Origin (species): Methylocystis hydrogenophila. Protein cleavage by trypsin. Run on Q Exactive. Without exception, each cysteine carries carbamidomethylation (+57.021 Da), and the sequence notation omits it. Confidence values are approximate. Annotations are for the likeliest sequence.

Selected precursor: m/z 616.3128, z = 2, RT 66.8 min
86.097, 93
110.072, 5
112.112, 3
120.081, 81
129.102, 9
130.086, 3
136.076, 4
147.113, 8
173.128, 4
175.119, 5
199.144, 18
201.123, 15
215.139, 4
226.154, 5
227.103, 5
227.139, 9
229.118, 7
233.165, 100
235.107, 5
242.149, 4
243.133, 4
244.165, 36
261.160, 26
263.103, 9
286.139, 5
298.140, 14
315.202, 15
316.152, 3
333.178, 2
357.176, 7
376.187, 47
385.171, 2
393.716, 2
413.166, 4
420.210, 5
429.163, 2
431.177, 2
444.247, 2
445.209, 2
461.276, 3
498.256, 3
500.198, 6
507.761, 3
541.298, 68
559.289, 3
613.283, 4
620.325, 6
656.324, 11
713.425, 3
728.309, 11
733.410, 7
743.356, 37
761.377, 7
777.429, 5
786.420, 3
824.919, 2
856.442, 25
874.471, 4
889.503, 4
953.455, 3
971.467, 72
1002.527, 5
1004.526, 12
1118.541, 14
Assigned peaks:
86.097	Imm-L/I
120.081	Imm-F
129.102	y1-H2O
130.086	y1-NH3
147.113	y1
173.128	int. LS-CO
201.123	int. LS
226.154	y2-H2O
227.103	int. PE
227.139	y2-NH3
229.118	int. DL
233.165	a2
235.107	int. FD-CO
244.165	y2
261.160	b2
263.103	int. FD
298.140	int. PEA
315.202	y3
316.152	int. DLS
376.187	b3
413.166	int. N[Deamidated]PEA
420.210	y8-NH3 2+
429.163	int. SN[Deamidated]PE
431.177	int. DLSN[Deamidated]
444.247	y4
541.298	y5
656.324	y6
743.356	y7
856.442	y8
953.455	y9-H2O
971.467	y9
1118.541	y10
Possible identities:
1. LFDLSN[Deamidated]PEAPK, probability 0.99
Modifications: deamidation on N6; Theoretical neutral mass: 1230.6132 Da; Precursor mass error: -1.8 ppm; Matched intensity: 82%; Bonds covered: 10 of 10; Observed mass: 1230.611 Da